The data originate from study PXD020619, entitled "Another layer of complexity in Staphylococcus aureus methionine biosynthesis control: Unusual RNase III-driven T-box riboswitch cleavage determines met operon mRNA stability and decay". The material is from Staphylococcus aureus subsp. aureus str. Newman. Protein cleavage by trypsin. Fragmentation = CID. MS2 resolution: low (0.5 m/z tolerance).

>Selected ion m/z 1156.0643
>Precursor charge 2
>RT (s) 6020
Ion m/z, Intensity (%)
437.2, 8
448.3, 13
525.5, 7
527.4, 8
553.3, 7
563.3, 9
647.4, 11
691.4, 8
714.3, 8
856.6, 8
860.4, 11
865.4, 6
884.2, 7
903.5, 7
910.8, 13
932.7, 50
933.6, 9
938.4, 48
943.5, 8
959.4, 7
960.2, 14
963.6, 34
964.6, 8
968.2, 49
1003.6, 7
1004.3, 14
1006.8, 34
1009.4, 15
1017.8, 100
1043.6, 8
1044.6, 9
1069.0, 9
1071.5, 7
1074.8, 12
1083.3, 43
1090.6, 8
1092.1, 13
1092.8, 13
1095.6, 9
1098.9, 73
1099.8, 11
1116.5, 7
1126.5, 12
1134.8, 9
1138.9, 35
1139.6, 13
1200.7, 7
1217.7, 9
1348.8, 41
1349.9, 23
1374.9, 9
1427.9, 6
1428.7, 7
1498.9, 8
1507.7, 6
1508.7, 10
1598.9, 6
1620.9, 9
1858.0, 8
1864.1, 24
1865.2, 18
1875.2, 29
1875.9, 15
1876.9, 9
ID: DIAHPINSDMRQEIQDAVMK (99%)
Modifications: none
Monoisotopic mass: 2310.1097 Da
Matched intensity: 64%
Source protein: Putative septation protein SpoVG (spoVG, A6QEF1)
Species: Staphylococcus aureus
Observed mass: 2310.114 Da
Order taken from the database: I2-A3, P5-I6, N7-D9, R11-E13
Labelled peaks:
| m/z | ion |
|---|---|
| 437.2 | b4 |
| 448.3 | y4 |
| 563.3 | y5 |
| 647.4 | b6 |
| 691.4 | y6 |
| 932.7 | b16++ |
| 938.4 | y16++ |
| 963.6 | b9 |
| 964.6 | b9 isotope |
| 968.2 | b17++ |
| 1006.8 | y17++ |
| 1017.8 | b18++ |
| 1043.6 | y9-H2O |
| 1044.6 | y9-NH3 |
| 1083.3 | b19++ |
| 1098.9 | y19++ |
| 1200.7 | y10-NH3 |
| 1217.7 | y10 |
| 1348.8 | y11 |
| 1349.9 | y11 isotope |
| 1507.7 | b13 |
| 1620.9 | b14 |
| 1858.0 | y16-NH3 |
| 1864.1 | b16 |
| 1865.2 | b16 isotope |
| 1875.2 | y16 |